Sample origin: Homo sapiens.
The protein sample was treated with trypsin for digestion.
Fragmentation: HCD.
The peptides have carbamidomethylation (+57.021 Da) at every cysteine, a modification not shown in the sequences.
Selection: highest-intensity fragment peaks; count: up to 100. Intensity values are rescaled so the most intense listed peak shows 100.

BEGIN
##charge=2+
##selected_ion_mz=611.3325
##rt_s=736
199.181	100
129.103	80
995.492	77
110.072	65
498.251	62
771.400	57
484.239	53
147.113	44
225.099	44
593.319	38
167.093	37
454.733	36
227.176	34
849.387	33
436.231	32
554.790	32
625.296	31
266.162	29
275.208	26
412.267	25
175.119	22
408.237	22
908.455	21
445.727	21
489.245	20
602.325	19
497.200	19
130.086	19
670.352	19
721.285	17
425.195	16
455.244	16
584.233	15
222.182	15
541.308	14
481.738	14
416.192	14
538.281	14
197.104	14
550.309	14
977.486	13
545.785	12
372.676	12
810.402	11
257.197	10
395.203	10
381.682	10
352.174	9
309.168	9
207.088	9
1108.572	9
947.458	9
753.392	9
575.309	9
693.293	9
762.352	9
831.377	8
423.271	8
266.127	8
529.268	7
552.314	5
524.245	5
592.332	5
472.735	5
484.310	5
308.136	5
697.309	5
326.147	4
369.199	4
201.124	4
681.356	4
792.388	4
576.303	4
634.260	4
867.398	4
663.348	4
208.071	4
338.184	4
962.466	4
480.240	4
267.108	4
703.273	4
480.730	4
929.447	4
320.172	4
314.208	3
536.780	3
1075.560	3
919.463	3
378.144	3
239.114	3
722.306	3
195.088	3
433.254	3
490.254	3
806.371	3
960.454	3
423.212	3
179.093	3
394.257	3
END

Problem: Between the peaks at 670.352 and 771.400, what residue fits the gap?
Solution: Spacing 101.048 -> threonine (T), residue mass 101.048.

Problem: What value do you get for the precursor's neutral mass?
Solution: 1220.650 Da, from (m/z − 1.00728) × 2.

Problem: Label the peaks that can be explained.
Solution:
  199.181 a2+
  129.103 y1-H2O+
  995.492 y8+
  110.072 immonium H
  498.251 y8++
  771.400 y6+
  147.113 y1+
  225.099 int SH
  454.733 y7++
  227.176 b2+
  554.790 y9++
  266.162 int HK
  275.208 y2+
  412.267 y3+
  908.455 y7+
  445.727 y7-H2O++
  489.245 y8-H2O++
  602.325 precursor-H2O++
  497.200 int HTEE
  130.086 y1-NH3+
  670.352 y5+
  541.308 y4+
  538.281 b9++
  197.104 int SH-CO
  977.486 y8-H2O+
  545.785 y9-H2O++
  810.402 b7+
  257.197 y2-H2O+
  395.203 int EHK
  207.088 int SH-H2O
  1108.572 y9+
  947.458 b8+
  753.392 y6-H2O+
  552.314 b5+
  524.245 int EEHK
  308.136 int SHT-H2O
  326.147 int SHT
  201.124 int LS
  681.356 b6+
  792.388 b7-H2O+
  663.348 b6-H2O+
  338.184 int LSH
  267.108 int EH
  929.447 b8-H2O+
  320.172 int LSH-H2O
  314.208 b3+
  1075.560 b9+
  919.463 a8+
  239.114 int HT
  433.254 b4-H2O+
  394.257 y3-H2O+

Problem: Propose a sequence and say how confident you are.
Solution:
1. ILSHTEEHKK: 99%

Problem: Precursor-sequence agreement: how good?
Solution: Using the theoretical m/z of 611.3329, one obtains an error of -0.7 ppm.

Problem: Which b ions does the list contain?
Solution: b2, b3, b5, b6, b7, b8 and b9.

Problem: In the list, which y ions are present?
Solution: y1, y2, y3, y4, y5, y6, y7, y8 and y9.